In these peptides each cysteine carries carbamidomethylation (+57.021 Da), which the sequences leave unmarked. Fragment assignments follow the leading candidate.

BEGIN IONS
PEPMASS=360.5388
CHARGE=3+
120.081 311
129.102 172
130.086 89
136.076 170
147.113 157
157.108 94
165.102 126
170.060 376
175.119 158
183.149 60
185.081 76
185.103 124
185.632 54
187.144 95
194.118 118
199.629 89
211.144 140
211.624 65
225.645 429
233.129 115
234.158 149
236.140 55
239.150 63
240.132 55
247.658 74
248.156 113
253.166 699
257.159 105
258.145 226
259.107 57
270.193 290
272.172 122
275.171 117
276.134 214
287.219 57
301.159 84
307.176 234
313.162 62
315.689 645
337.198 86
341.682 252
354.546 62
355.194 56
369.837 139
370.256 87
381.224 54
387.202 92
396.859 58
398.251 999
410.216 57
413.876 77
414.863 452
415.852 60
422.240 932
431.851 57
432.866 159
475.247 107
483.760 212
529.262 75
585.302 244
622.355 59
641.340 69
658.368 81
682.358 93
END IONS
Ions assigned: 147.113 (y1), 275.171 (y2), 422.240 (y3), 211.624 (y3^2), 585.302 (y4), 682.358 (y5), 341.682 (y5^2), 483.760 (y7^2), 270.193 (b2), 398.251 (b3), 199.629 (b3^2), 248.156 (b4^2), 658.368 (b5), 129.102 (y1-H2O), 130.086 (y1-NH3), 257.159 (y2-H2O), 258.145 (y2-NH3), 475.247 (y7-NH3^2), 253.166 (b2-NH3), 381.224 (b3-NH3), 239.150 (b4-H2O^2), 641.340 (b5-NH3), 370.256 (a3), 276.134 (int(FQ)), 120.081 (immonium F), 136.076 (immonium Y)
Likeliest peptide: LRQPYFQK
How sure: secure, 99%
PTMs: none; Formula: C51H78N14O12; Mass error: +2.0 ppm; Share of listed intensity explained: 54%; Cleavages seen: 7 of 7; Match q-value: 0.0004; Protein match: Template-activating factor I (MGAL_10B048940, A0A8B6HGW7); Species: Mytilus galloprovincialis; Order not fixed by the main ion series: none

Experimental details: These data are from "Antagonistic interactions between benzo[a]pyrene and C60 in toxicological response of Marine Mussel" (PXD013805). The sample originates from Mytilus galloprovincialis. Conditions of this sample: material: digestive gland. Proteins were cut into peptides with trypsin. Which instrument? LTQ Orbitrap Velos.